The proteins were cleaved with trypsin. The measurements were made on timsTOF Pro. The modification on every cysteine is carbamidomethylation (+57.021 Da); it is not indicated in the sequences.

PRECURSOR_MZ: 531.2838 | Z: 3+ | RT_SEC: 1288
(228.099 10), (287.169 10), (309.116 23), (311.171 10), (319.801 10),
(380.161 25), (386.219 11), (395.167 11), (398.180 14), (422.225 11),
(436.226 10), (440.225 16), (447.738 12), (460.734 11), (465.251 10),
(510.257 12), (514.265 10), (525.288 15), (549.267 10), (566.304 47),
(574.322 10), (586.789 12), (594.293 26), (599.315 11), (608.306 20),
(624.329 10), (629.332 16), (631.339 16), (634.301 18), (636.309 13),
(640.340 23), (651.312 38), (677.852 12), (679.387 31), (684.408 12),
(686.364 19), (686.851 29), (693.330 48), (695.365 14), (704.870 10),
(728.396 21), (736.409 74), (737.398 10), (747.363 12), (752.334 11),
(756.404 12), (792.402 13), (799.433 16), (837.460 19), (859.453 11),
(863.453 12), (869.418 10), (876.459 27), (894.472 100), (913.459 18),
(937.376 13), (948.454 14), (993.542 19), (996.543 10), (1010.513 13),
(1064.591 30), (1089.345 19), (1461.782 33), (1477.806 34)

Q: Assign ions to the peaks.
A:
566.304 y5
679.387 y6 +I
736.409 y7 +G
837.460 y8 +T
894.472 y9 +G
447.738 y9++
993.542 y10 +V
1064.591 y11 +A
640.340 y14++ +GGT
599.315 b7
913.459 b11
549.267 y5-NH3
876.459 y9-H2O
574.322 y12-H2O++
631.339 y14-H2O++
695.365 y15-H2O++
510.257 b6-H2O
737.398 b9-H2O
525.288 p-H2O+++
436.226 INAH internal

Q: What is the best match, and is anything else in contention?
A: LAQGGTAVGTGINAHPK 0.99

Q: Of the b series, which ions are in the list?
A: b7 and b11.

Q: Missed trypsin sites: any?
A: No missed cleavages.

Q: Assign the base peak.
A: The ion y9 accounts for m/z 894.472: the last 9 residues (GTGINAHPK), charge 1+.

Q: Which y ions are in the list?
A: y5, y6, y7, y8, y9, y10, y11 and y14.